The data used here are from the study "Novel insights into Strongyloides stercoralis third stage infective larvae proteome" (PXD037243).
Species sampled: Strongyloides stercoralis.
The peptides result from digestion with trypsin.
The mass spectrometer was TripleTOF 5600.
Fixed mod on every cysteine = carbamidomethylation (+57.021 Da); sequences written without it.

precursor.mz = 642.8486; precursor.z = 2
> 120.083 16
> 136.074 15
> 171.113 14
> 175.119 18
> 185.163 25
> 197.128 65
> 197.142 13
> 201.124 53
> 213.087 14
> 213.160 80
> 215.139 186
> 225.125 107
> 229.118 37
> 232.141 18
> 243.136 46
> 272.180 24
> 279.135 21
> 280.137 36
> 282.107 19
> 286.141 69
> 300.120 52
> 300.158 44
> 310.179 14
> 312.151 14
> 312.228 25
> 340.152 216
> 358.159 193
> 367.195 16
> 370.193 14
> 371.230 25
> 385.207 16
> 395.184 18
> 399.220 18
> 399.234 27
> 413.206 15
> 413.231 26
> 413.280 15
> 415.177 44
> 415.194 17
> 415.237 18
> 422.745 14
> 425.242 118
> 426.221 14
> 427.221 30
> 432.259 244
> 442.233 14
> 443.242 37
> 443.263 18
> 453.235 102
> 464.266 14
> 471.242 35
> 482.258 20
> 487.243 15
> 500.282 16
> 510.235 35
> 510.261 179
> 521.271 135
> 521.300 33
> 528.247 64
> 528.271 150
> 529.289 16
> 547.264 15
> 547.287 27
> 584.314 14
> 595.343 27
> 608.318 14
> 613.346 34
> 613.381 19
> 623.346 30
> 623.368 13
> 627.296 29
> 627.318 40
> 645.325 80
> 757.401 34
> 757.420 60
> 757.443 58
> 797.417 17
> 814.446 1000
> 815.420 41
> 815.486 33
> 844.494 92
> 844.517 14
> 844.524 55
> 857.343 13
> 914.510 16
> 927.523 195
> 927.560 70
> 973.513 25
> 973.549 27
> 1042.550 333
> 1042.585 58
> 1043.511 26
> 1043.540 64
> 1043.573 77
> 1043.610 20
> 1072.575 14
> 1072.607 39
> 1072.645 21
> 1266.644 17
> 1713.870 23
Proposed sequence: EIDIGIPDSIGR
Confidence: very high
Calculated monoisotopic mass: 1283.6721 Da | Mass error: +8.2 ppm | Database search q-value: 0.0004 | Measured neutral mass: 1283.683 Da | Order taken from the database: E1-I2, I6-P7, S9-I10
Annotated peaks:
- 175.119: y1
- 232.141: y2
- 432.259: y4
- 547.287: y5
- 757.420: y7
- 814.446: y8
- 927.523: y9
- 464.266: y9^2
- 1042.550: y10
- 243.136: b2
- 358.159: b3
- 471.242: b4
- 528.271: b5
- 415.237: y4-NH3
- 627.318: y6-NH3
- 797.417: y8-NH3
- 225.125: b2-H2O
- 340.152: b3-H2O
- 453.235: b4-H2O
- 510.261: b5-H2O
- 623.346: b6-H2O
- 215.139: a2
- 171.113: internal IG
- 201.124: internal SI
- 213.087: internal PD
- 229.118: internal ID
- 282.107: internal PDS-H2O
- 286.141: internal DIG
- 300.120: internal PDS
- 413.206: internal IPDS